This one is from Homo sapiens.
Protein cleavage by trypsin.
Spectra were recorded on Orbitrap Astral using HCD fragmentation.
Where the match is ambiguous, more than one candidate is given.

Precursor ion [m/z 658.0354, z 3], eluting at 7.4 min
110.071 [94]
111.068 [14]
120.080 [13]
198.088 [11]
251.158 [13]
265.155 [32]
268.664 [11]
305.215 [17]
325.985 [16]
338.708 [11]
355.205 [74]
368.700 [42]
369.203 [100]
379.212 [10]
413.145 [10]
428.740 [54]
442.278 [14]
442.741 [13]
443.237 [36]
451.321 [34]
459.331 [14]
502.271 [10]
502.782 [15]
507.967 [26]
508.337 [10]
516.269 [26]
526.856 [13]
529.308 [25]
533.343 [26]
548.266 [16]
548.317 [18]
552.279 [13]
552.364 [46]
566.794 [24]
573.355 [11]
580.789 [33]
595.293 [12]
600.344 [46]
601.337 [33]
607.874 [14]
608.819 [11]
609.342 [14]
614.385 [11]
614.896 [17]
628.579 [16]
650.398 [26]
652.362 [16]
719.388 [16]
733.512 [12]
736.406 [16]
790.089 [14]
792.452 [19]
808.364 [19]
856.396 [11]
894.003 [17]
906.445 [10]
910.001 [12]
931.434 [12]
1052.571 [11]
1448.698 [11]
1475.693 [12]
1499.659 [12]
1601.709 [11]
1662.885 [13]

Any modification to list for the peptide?
Yes. Modification(s): a TMTpro tag on the N-terminus and a TMTpro tag on K11.

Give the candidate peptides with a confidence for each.
[TMTpro]-HSAHFFEFLTK[TMTpro]
P(correct): 99%

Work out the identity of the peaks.
451.321 → y1
552.364 → y2
442.278 → b1
529.308 → b2
265.155 → b2 2+
600.344 → b3
369.203 → b4 2+
442.741 → b5 2+
516.269 → b6 2+
580.789 → b7 2+
609.342 → y7-H2O 2+
719.388 → b4-H2O
652.362 → prec-NH3 3+
110.071 → imm. H
120.080 → imm. F
305.215 → intact tag

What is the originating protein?
D-dopachrome decarboxylase (DDT, P30046), residues 77 to 87; it is shared, with other genes numbering 1.